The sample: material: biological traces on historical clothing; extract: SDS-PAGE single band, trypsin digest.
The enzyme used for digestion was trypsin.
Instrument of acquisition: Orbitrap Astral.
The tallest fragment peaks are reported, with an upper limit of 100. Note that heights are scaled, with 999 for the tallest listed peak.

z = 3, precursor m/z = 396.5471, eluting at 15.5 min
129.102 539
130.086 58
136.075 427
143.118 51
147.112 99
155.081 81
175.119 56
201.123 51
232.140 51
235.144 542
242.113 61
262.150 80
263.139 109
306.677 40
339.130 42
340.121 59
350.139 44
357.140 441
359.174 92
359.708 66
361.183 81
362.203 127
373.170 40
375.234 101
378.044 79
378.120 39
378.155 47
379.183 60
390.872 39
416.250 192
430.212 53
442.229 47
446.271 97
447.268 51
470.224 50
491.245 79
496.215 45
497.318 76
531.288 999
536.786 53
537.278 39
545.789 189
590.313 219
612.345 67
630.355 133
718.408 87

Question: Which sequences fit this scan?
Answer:
1. PGSDIKVETNK | 99%

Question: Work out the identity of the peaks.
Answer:
129.102 y1-H2O
130.086 y1-NH3
147.112 y1
155.081 b2
242.113 b3
339.130 b4-H2O
357.140 b4
359.708 y6^2+
362.203 y3
373.170 internal GSDI
390.872 precursor-NH3^3+
416.250 y7^2+
442.229 a5
470.224 b5
491.245 y4
536.786 y10-H2O^2+
537.278 y10-NH3^2+
545.789 y10^2+
590.313 y5
718.408 y6